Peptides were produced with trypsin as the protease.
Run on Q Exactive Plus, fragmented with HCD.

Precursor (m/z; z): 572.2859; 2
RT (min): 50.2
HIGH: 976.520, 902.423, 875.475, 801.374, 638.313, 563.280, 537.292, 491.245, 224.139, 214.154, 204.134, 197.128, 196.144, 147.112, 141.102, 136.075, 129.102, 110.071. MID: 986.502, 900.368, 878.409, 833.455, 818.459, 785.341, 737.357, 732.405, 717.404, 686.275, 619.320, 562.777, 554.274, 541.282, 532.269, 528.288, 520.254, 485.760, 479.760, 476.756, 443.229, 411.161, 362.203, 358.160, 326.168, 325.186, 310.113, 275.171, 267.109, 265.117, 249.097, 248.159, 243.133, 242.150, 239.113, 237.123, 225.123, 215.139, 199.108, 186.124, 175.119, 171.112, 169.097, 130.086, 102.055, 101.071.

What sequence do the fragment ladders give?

Since the precursor at m/z 572.2859 has charge 2+, its neutral mass is 1142.557 Da.

Starting from water plus a proton (19.018), the y series reads from the C-terminus:
y1 147.112: +128.094 = K
y2 248.159: +101.047 = T
y3 362.203: +114.044 = N
y4 491.245: +129.042 = E
y5 638.313: +147.068 = F
y6 801.374: +163.061 = Y
y7 902.423: +101.049 = T
The last y ion falls 241.14 short of MH+, which corresponds to a mass that would fit L/I + Q

Reading, N- to C-terminus: [gap 241.14]TYFENTK (unresolved stretches are given as masses).

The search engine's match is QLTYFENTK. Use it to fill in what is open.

241.14: QL, 241.143 by calculation
Peptide mass: 1142.561 Da (calculated).

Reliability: high, 99%
Peak identities: 563.28 -> parent-H2O^2 | 638.31 -> y5 | 136.08 -> imm(Y) | 902.42 -> y7 | 214.15 -> a2 | 129.10 -> y1-H2O | 801.37 -> y6 | 224.14 -> b2-H2O | 491.25 -> y4 | 147.11 -> y1 | 237.12 -> y4-H2O^2 | 362.20 -> y3 | 242.15 -> b2 | 326.17 -> b3-NH3 | 130.09 -> y1-NH3 | 248.16 -> y2 | 225.12 -> b2-NH3 | 101.07 -> a1 | 102.06 -> imm(E) | 325.19 -> b3-H2O | 878.41 -> b7-H2O
Likely interfering peptide: APTGTGC[Carbamidomethyl]VLLR, charge 2, m/z 572.81; its peaks: 169.10 -> b2 | 175.12 -> y1 | 717.40 -> y6 | 818.46 -> y7 | 875.48 -> y8 | 976.52 -> y9